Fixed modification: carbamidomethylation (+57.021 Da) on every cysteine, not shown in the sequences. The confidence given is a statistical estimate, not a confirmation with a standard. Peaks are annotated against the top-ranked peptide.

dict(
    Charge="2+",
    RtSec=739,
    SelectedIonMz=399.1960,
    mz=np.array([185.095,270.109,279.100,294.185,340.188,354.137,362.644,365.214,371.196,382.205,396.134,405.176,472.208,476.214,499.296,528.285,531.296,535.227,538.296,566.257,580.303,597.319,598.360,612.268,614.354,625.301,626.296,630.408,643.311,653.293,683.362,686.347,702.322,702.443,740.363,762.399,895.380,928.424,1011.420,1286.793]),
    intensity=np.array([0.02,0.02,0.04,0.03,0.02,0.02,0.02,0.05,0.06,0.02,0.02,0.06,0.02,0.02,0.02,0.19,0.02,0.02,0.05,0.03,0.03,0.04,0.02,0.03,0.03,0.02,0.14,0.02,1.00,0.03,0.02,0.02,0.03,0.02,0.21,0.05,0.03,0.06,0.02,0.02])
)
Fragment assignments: 294.185 -> y2, 365.214 -> y3, 528.285 -> y4, 643.311 -> y5, 740.363 -> y6, 270.109 -> b3, 625.301 -> y5-18, 279.100 -> int DY
Proposed peptide: GPDYAFK
Match confidence: 99%
Mods: none
Calculated monoisotopic mass: 796.3756 Da
Backbone bonds with an ion: 5 of 6
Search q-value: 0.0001
Source protein: Peptidyl-prolyl cis-trans isomerase (AM587_10012640, W2IWX8)
Protein positions: 129-135
Organism: Phytophthora nicotianae

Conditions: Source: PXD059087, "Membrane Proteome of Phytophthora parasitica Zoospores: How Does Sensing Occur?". Biological source: Phytophthora nicotianae. Experimental condition: material: zoospore flagella membrane fraction; time: zoospore stage; medium: V8 liquid medium, then 2% water agar for 7 days, zoospores released in water; extract: membrane-enriched (Mem-PER), SDS-PAGE gel band in-gel tryptic digest. The protease here was trypsin. The instrument in this experiment was timsTOF Pro.